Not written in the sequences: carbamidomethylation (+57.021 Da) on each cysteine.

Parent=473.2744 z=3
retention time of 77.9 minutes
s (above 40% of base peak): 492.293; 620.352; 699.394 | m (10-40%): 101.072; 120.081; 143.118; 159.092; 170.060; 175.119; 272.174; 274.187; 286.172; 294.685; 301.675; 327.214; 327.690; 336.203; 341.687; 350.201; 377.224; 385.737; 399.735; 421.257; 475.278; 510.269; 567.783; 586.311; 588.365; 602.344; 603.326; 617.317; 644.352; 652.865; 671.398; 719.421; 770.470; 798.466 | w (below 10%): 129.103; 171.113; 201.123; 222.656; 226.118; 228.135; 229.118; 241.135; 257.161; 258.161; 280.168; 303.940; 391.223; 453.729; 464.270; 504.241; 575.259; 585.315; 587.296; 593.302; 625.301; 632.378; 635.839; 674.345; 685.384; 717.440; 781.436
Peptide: LGRFPQVQAFVR (firm, 99%)
Modifications: none
Molecular formula: C66H104N20O15
Calculated monoisotopic mass: 1416.7990 Da
Precursor neutral mass: 1416.801 Da
Order not shown by the fragments: F4-P5
Fragment matches:
ion	m/z
immonium Q	101.072
immonium F	120.081
a2	143.118
b2	171.113
y1	175.119
internal PQ	226.118
internal QV	228.135
y2-17	257.161
y2	274.187
b5(2+)	286.172
b3	327.214
b6-17(2+)	341.687
b6(2+)	350.201
b7-17(2+)	391.223
b7(2+)	399.735
y3	421.257
y4	492.293
y5-17	603.326
y5	620.352
y11-17(2+)	644.352
y11(2+)	652.865
a6	671.398
b6	699.394
y6	719.421
a7	770.470
b7-17	781.436
b7	798.466

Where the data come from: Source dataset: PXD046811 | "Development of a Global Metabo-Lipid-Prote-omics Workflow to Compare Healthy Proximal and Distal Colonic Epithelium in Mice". Sample from Mus musculus. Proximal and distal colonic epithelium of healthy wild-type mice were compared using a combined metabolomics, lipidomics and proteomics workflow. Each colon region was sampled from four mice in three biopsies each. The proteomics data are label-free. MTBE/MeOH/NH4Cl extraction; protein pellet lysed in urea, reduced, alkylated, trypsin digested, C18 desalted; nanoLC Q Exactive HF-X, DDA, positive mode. Conditions of this sample: genotype: wild type; health: healthy. The proteins had been digested by trypsin. The peptide ions were fragmented by HCD; the mass spectrometer was Q Exactive HF-X.